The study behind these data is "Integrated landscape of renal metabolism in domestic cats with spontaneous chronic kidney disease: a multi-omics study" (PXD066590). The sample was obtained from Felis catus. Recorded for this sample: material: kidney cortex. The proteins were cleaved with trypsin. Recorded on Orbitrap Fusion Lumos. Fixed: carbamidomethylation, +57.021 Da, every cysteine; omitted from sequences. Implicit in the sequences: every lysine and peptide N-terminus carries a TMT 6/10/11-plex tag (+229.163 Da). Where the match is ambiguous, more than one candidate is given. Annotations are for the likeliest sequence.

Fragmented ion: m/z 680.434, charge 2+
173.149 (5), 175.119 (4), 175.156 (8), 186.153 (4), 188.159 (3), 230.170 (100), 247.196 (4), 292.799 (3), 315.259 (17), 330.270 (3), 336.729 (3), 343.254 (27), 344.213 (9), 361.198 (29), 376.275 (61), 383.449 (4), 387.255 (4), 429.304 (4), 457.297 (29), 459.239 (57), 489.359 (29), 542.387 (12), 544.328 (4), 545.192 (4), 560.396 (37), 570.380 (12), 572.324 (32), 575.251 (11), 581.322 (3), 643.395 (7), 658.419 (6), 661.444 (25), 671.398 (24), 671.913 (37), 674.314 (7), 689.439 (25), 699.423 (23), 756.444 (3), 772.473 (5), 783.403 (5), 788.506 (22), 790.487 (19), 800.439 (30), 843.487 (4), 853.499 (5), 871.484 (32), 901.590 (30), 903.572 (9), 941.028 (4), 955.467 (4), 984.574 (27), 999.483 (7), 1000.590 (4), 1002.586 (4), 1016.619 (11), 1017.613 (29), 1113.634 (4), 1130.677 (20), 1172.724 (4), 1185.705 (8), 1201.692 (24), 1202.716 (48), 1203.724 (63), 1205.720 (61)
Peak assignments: tag ion = 230.170; a(1) = 315.259; b(1) = 343.254; y(1) = 376.275; a(2) = 429.304; b(2) = 457.297; y(2) = 489.359; a(3) = 542.387; y(3) = 560.396; b(3) = 570.380; y(4) = 661.444; b(4) = 699.423; y(5)-H2O = 772.473; y(5) = 790.487; b(6)-H2O = 853.499; y(6) = 903.572; y(7)-NH3 = 1000.590; y(7) = 1017.613
Top hit: LNIETAIK
Probability: 0.99
Calculated monoisotopic mass: 1358.8539 Da; Source protein: Annexin (ANXA2, A0ABI8A2I2); Residues: 68-75; Protein's organism: Felis catus; Neutral mass: 1358.853 Da; Termini: one end was not made by the enzyme; Residues whose order the peaks leave open: none